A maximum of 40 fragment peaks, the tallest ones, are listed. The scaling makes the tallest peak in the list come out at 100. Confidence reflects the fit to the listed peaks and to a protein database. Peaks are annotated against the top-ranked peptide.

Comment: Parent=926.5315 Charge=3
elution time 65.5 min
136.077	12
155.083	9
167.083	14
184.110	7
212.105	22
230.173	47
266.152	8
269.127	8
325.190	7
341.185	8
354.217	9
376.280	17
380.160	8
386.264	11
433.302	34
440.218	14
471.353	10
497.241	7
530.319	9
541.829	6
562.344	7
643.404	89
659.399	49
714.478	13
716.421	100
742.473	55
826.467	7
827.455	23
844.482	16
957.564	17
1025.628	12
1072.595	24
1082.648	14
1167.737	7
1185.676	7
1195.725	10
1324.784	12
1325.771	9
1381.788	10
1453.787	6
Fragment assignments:
155.083 internal GP
184.110 internal PN-CO
212.105 internal PN
230.173 intact tag
269.127 internal GPN
325.190 internal PNI
341.185 internal PSVG
376.280 y1
433.302 y2
440.218 internal PNID
471.353 b2
530.319 internal K[TMT6plex]GD
541.829 b9²⁺
562.344 y3
643.404 b4
659.399 y4
714.478 a5
716.421 y5
742.473 b5
826.467 y6-H2O
827.455 y6-NH3
844.482 y6
957.564 y7
1025.628 b8
1072.595 y8
1082.648 b9
1167.737 a10
1185.676 y9
1195.725 b10
1324.784 b11
1453.787 y12
Hits:
* IK[TMT6plex]GDVPSVGLEGPNIDLQGPEGK[TMT6plex]: 0.99
Mods: a TMT 6/10/11-plex tag on K2 and a TMT 6/10/11-plex tag on K23; Mass error: +12.6 ppm; Share of listed intensity explained: 88%; Cleavages seen: 16 of 22; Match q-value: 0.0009; From protein: AHNAK nucleoprotein (Ahnak, E9Q616); Location: 4988-5010; Neutral mass: 2776.573 Da; Residues the ladder does not order: I1-K2, G3-D4, P6-V8, G12-N14

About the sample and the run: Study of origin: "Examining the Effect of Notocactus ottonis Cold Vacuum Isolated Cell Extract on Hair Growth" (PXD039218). The sample: organism: Mus musculus; material: skin; treatment: vehicle (propylene glycol, ethanol, water); time: 1 week; fraction: 4. Proteins were cut into peptides with trypsin. Mass spectrometer Q Exactive, fragmentation HCD.